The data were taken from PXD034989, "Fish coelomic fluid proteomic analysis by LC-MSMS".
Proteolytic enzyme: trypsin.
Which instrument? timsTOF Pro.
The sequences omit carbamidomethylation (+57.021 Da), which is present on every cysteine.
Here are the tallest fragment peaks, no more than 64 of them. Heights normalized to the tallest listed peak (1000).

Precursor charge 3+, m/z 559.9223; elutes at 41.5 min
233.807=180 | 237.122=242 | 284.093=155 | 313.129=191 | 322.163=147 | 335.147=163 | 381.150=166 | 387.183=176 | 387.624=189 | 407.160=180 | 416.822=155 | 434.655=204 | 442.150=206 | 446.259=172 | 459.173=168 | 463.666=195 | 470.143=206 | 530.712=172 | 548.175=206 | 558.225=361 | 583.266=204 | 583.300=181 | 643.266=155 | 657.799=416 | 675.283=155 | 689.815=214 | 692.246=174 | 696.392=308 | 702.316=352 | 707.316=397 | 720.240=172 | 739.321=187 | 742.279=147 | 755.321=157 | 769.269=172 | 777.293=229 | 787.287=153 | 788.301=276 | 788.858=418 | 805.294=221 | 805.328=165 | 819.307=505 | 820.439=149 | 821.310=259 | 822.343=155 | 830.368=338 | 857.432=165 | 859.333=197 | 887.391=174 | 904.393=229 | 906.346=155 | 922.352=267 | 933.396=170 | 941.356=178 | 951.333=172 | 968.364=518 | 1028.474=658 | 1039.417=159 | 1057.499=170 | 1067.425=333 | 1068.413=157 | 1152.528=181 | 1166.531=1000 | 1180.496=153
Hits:
#1 TYTFHGDCSYVLSK - 0.90
Mods: only the fixed ones | Molecular formula: C75H108N18O24S | Calculated monoisotopic mass: 1676.7505 Da | Matched intensity: 16% | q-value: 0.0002 | Measured neutral mass: 1676.745 Da
Annotated peaks: 237.122 (a2), 583.266 (y10^2), 696.392 (y6), 707.316 (b6), 788.858 (y13^2), 822.343 (b7), 1028.474 (y9)